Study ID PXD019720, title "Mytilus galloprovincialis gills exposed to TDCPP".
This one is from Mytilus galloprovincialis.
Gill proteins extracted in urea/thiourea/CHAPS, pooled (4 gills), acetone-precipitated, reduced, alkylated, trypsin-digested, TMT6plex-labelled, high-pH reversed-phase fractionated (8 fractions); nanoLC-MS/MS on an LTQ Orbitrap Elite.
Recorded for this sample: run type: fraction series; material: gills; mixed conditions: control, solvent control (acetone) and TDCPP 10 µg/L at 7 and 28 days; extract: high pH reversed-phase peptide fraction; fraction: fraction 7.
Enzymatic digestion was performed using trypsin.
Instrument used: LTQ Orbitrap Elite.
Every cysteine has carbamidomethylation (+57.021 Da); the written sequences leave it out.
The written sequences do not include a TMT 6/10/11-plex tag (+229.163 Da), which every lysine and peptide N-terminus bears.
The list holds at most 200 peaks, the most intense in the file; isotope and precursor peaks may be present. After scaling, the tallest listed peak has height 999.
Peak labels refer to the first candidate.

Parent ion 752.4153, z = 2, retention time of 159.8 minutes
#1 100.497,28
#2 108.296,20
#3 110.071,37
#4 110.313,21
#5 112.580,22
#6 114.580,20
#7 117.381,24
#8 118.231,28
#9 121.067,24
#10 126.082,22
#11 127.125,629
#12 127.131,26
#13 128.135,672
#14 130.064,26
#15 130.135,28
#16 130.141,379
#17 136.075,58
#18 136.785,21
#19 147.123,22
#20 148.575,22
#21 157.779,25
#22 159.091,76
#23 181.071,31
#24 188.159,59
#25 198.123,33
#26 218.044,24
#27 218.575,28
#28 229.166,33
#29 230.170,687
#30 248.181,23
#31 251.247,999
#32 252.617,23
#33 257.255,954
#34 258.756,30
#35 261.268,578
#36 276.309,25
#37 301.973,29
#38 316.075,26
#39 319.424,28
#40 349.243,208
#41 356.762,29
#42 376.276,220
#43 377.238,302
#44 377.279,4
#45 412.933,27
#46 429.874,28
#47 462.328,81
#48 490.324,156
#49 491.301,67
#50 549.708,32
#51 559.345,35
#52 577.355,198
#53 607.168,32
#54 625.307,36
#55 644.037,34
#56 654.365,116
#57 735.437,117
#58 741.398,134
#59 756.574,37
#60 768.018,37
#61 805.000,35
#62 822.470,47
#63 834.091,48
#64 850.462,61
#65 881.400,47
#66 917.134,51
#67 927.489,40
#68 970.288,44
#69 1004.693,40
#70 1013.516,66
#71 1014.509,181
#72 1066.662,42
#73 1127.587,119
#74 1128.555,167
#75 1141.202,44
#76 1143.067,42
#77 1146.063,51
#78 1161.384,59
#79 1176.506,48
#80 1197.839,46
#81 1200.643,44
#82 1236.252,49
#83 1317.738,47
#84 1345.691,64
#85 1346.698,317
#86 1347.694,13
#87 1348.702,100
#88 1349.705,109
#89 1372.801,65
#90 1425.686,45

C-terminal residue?
It is lysine (K).

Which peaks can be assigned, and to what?
reporter at 127.125 | reporter at 127.131 | reporter at 128.135 | reporter at 130.135 | reporter at 130.141 | imm(Y) at 136.075 | imm(W) at 159.091 | intact tag at 230.170 | a1 at 349.243 | y1 at 376.276 | b1 at 377.238 | y1 M+1 at 377.279 | a2 at 462.328 | b2 at 490.324 | y2 at 491.301 | b3-H2O at 559.345 | b3 at 577.355 | y3 at 654.365 | y4 at 741.398 | a5 at 822.470 | b5 at 850.462 | y6 at 1014.509 | y7 at 1127.587 | b7 at 1128.555

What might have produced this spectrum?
{"FLSWSYDK": "confident"}

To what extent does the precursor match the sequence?
-1.0 ppm, based on a calculated m/z of 752.4160.